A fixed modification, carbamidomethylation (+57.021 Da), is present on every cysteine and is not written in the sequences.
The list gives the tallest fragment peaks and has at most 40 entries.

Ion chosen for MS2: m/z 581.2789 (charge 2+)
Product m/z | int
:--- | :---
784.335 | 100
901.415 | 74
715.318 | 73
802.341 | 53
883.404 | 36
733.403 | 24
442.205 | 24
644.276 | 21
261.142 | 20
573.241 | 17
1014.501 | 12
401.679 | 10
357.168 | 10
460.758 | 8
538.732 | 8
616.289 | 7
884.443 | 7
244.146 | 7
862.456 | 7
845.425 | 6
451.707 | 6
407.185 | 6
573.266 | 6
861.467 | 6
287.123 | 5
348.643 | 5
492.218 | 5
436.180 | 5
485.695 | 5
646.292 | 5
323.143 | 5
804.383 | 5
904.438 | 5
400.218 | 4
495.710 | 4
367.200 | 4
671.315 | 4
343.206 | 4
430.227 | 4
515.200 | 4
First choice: HSGYAGAASVIE
Estimated probability: 99%
Explained intensity: 72% | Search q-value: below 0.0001 | Protein: Acyl-CoA dehydrogenase, short-chain specific (CCNA_01369, A0A0H3C7X5) | Residues: 101-112 | Species: Caulobacter vibrioides | Measured neutral mass: 1160.543 Da | Termini: one end was not made by the enzyme
Peak labels:
* 784.34 = b9-H2O
* 901.42 = b10
* 715.32 = b8
* 802.34 = b9
* 883.40 = b10-H2O
* 442.21 = b10-H2O^2+
* 644.28 = b7
* 261.14 = y2
* 573.24 = b6
* 1014.50 = b11
* 401.68 = b9^2+
* 287.12 = b6^2+

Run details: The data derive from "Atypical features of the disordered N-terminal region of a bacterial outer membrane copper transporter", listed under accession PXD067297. The sample derives from Caulobacter vibrioides NA1000. Sample details: strain: NA1000; medium: PYE. Protein digestion was performed with trypsin. Run on timsTOF Pro.